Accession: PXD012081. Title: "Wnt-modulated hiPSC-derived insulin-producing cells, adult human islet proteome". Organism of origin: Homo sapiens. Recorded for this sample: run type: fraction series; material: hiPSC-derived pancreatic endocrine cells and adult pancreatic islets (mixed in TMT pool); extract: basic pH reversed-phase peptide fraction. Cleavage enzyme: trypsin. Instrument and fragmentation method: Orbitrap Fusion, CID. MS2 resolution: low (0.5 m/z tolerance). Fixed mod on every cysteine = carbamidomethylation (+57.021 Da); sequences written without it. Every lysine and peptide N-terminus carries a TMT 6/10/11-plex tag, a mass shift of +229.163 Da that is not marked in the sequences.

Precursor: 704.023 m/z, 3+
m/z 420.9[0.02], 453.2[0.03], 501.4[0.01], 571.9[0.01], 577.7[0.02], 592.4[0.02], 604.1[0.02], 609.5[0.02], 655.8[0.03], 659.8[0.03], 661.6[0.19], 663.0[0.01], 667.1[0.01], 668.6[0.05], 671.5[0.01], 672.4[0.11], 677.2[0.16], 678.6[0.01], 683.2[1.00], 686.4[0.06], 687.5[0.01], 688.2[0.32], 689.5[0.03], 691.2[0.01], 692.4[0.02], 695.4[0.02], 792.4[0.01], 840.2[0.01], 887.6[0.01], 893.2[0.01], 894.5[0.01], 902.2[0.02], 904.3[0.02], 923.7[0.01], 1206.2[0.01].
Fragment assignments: 592.4 = y5, 904.3 = b6, 453.2 = b6²⁺, 609.5 = b9²⁺ +PSE, 659.8 = b10²⁺ +T, 688.2 = b4-NH3, 677.2 = a4
Potential peptides:
  RM(+15.99)TAAQPSETTVGNM(+15.99)VR	good
Formula: C82[13C]4H149N26[15N]O30S2 | Intensity explained: 26% | Residues whose order the peaks leave open: R1-Q6, P7-E9, T11-V12, G13-R17